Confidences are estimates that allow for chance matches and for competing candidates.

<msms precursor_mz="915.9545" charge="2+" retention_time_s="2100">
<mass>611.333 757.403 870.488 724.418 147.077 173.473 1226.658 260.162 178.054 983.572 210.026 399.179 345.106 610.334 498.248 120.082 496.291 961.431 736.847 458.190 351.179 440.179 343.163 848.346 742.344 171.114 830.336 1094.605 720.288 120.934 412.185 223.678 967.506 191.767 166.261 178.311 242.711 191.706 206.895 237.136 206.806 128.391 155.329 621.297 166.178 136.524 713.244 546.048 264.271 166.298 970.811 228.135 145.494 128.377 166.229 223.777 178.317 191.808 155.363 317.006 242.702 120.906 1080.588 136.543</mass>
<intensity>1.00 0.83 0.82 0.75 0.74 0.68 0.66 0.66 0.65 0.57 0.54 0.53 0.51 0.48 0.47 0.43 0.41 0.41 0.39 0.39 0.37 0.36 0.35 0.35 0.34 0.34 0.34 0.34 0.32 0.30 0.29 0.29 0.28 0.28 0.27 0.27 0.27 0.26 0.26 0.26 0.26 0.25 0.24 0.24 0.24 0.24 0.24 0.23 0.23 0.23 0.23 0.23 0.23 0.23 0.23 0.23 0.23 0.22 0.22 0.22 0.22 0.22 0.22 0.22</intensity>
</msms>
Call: LGGDDFDQLLFNHVLQ 99%
Formula: C83H123N21O26
Error: -0.2 ppm
Termini: one end was not made by the enzyme
Residues the ladder does not order: L1-G2
Marked peaks: [(147.077, "y(1) +Q"), (260.162, "y(2) +L"), (496.291, "y(4) +HV"), (610.334, "y(5) +N"), (757.403, "y(6) +F"), (870.488, "y(7) +L"), (983.572, "y(8) +L"), (1226.658, "y(10) +DQ"), (171.114, "b(2) +LG"), (228.135, "b(3) +G"), (343.163, "b(4) +D"), (458.190, "b(5) +D"), (720.288, "b(7) +FD"), (848.346, "b(8) +Q"), (961.431, "b(9) +L"), (736.847, "b(13)++"), (1094.605, "y(9)-NH3"), (440.179, "b(5)-H2O"), (830.336, "b(8)-H2O"), (345.106, "int. GGDD"), (351.179, "int. NHV"), (399.179, "int. FNH"), (498.248, "int. FNHV"), (120.082, "immonium F")]

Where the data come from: The material is from Candidatus Kuenenia stuttgartensis. Sample details: run type: fraction series; strain: CSTR1; material: cell extract; extract: size exclusion fraction F3 (0.5 mL); fraction: F3. Digestion protease: trypsin. Spectra were acquired by HCD fragmentation; the instrument was Orbitrap Fusion.